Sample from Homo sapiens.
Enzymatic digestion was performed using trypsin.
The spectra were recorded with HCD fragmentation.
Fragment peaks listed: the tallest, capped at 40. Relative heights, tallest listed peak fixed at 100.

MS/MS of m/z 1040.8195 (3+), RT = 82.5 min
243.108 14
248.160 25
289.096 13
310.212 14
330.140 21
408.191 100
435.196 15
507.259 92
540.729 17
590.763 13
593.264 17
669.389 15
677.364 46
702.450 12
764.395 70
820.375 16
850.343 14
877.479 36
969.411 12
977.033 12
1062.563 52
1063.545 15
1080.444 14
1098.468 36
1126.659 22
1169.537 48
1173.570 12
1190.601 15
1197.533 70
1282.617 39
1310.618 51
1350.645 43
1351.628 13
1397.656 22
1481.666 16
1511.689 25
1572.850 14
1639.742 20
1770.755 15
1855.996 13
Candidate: DYRTGPC[Carbamidomethyl]FTVISNQMC[Carbamidomethyl]QGQLSGIVC[Carbamidomethyl]TK - very high, 99%
Theoretical neutral mass: 3119.4297 Da; Mass error: +2.2 ppm; Matched intensity: 85%; Bond coverage: 18 of 26; Taxon: Homo sapiens; Order not fixed by the main ion series: D1-R3, T4-G5, P6-C7, F8-T9, G18-Q19, G22-I23, T26-K27
Peak assignments: 243.108 int NQ; 248.160 y2+; 289.096 int C[Carbamidomethyl]Q; 330.140 int SNQ; 408.191 y3+; 435.196 b3+; 507.259 y4+; 540.729 b9-H2O++; 590.763 b10-NH3++; 593.264 b5+; 677.364 y6+; 764.395 y7+; 820.375 b14++; 850.343 b7+; 877.479 y8+; 1062.563 y10+; 1080.444 b9-H2O+; 1098.468 b9+; 1169.537 a10+; 1190.601 y11+; 1197.533 b10+; 1282.617 a11+; 1310.618 b11+; 1350.645 y12+; 1397.656 b12+; 1481.666 y13+; 1511.689 b13+; 1639.742 b14+